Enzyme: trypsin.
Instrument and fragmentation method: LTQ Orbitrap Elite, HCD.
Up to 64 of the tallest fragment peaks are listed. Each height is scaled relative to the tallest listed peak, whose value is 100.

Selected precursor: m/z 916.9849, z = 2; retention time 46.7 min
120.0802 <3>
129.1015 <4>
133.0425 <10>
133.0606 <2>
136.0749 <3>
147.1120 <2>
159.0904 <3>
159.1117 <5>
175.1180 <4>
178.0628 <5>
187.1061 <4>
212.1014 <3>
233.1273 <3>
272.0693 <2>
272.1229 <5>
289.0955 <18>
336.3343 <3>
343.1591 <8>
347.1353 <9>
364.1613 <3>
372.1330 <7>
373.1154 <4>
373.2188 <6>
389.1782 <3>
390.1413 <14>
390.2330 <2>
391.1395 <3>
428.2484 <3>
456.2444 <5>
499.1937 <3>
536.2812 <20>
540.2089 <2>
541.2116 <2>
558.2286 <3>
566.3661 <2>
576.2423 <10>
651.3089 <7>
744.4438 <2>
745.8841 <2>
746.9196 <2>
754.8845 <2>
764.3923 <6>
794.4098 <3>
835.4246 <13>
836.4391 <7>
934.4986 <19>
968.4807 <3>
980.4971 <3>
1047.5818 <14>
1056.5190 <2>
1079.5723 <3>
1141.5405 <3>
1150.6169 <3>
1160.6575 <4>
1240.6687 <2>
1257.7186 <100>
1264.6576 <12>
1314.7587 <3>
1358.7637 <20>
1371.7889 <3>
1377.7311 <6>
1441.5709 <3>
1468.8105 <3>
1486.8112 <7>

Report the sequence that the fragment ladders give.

Precursor m/z 916.9849 at 2+ works out to 1831.955 Da neutral mass.

y series, reading in from the C-terminus, initial value water plus a proton (19.018):
y1 175.1180: +156.1002 = R
y3 373.2188: +198.1008 = maybe P + T; order not shown
y4 536.2812: +163.0624 = Y
y5 651.3089: +115.0277 = D
y6 764.3923: +113.0834 = L/I
y7 835.4246: +71.0323 = A
y8 934.4986: +99.0740 = V
y9 1047.5818: +113.0832 = L/I
y10 1160.6575: +113.0757 = L/I
y11 1257.7186: +97.0611 = P
y12 1358.7637: +101.0451 = T
y13 1486.8112: +128.0475 = Q
From: last y ion; to: whole peptide (MH+); difference: 346.15 = residues left unassigned

The b-ion series, read from the N-terminus, with a start of 1.007 (one proton):
b? 187.1061: +186.0988 = maybe W, or S + V; order not shown
b? 347.1353: +160.0292 = C(+57.02)
b? 576.2423: +229.1070 = maybe Q + T; order not shown

Together the steps give <186.0988>C(cam)QTPLLVALDY<198.1008>R, with each open stretch written as its mass. L stands for leucine or isoleucine, which have the same mass.

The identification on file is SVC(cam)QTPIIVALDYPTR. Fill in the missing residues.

The gap of 186.0988 is SV, calculated 186.100.
The gap of 198.1008 is PT, calculated 198.100.
The whole peptide comes to 1831.950 Da, against 1831.955 measured.

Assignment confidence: 0.90
Annotation:
immonium C(cam) 133.0425
immonium Y 136.0749
a2+ 159.1117
y1+ 175.1180
b2+ 187.1061
int. C(cam)Q 289.0955
b3+ 347.1353
int. C(cam)QT-H2O 372.1330
y3+ 373.2188
int. C(cam)QT 390.1413
y4+ 536.2812
b5-H2O+ 558.2286
b5+ 576.2423
y5+ 651.3089
y6+ 764.3923
y7+ 835.4246
y8+ 934.4986
y9+ 1047.5818
y10+ 1160.6575
y11+ 1257.7186
y12+ 1358.7637
y13-H2O+ 1468.8105
y13+ 1486.8112